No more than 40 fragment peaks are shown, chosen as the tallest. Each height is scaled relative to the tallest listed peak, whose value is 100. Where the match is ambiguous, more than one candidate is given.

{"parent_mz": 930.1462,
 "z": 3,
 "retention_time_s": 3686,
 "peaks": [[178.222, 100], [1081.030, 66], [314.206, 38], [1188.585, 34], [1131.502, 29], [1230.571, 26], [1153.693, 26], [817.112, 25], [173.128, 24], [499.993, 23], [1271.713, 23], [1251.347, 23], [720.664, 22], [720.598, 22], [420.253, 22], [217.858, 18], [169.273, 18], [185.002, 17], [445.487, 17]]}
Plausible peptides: {"SLLVSQPGDVAAVAHLVGYDSASQFTR": 0.60}
Ions assigned: 1131.502 = y10 | 1230.571 = y11 | 1081.030 = y21^2 | 1188.585 = y23^2 | 314.206 = b3 | 173.128 = a2

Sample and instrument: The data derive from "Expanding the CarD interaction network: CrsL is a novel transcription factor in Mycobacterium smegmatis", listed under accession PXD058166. Sample from Mycolicibacterium smegmatis. The digesting enzyme was trypsin. Peptides were fragmented with HCD and the spectra were recorded on Orbitrap Fusion Lumos.